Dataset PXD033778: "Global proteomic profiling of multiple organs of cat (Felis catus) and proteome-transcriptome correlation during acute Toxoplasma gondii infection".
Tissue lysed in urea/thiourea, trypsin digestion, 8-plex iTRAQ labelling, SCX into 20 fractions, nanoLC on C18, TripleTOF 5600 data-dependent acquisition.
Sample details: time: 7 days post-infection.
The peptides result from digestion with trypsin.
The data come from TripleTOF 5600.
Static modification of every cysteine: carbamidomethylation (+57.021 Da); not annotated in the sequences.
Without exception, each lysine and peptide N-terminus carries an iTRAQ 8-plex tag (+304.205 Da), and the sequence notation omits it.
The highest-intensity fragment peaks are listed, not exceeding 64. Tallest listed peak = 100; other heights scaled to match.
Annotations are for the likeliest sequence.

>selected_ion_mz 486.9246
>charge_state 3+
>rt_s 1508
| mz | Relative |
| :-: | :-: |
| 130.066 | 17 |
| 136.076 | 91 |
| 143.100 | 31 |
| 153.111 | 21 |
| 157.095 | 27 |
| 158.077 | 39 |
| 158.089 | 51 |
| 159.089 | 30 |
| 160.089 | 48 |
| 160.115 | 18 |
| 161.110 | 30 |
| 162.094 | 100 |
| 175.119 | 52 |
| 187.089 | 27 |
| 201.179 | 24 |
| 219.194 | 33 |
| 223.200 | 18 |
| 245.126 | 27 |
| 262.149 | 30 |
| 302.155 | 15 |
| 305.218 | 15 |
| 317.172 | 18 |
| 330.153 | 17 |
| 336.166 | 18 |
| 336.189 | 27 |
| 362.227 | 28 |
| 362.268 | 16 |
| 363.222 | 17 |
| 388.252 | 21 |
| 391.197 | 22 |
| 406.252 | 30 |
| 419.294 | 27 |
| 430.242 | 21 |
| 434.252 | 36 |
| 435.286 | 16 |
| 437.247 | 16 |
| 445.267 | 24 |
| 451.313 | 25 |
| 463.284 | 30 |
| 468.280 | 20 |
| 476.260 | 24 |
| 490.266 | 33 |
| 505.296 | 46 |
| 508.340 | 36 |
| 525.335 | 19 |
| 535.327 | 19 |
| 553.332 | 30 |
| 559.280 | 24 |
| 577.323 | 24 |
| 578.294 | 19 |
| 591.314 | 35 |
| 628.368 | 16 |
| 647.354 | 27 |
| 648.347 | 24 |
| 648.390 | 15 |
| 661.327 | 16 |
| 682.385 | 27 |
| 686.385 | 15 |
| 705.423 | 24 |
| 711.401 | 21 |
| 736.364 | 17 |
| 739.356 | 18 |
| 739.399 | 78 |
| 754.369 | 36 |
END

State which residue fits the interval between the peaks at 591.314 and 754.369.
For a gap of 163.055, the match is tyrosine (Y), with residue mass 163.063.

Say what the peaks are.
y1 +R: 175.119
y2 +S: 262.149
y3 +E: 391.197
y4 +V: 490.266
y5 +T: 591.314
y6 +Y: 754.369
b1 +G: 362.227
b2 +T: 463.284
y2-NH3: 245.126
y6-H2O: 736.364
b2-H2O: 445.267
a2: 435.286
immonium Y: 136.076

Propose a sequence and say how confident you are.
GTIEYTVESR (prob. 0.99)

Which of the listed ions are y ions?
y1, y2, y3, y4, y5 and y6.

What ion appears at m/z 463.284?
That peak, m/z 463.284, is b2: the first 2 residues (GT), charge 1+.

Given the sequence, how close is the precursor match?
Theory gives m/z 486.9296; the error is then -10.2 ppm.